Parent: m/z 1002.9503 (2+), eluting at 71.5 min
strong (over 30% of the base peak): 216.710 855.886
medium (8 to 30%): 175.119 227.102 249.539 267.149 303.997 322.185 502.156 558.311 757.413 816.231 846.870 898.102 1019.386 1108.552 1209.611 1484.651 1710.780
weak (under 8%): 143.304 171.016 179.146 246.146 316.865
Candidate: FFPEC(+57.02)DTTSYAQHVFR
Confidence: very high
PTMs: carbamidomethylation on C5
Theoretical neutral mass: 2003.8836 Da
Precursor error: +1.2 ppm
Cleavages seen: 8 of 15
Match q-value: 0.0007
Taxon: Danio rerio
Precursor neutral mass: 2003.886 Da
Fragment ions: 175.12 is y_1, 322.19 is y_2, 558.31 is y_4, 757.41 is y_6, 1108.55 is y_9, 1209.61 is y_10, 1484.65 is y_12, 1710.78 is y_14, 855.89 is y_14^2+, 846.87 is y_14-H2O^2+, 267.15 is a_2, 227.10 is internal-PE

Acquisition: Sample source (organism): Danio rerio. Recorded for this sample: material: photoreceptor outer segments (retina); genotype: wild type sibling; time: adult, 5 months; extract: sucrose gradient enriched outer segments. Protease for the digest: trypsin. Fragmentation by HCD; spectra measured on Q Exactive HF.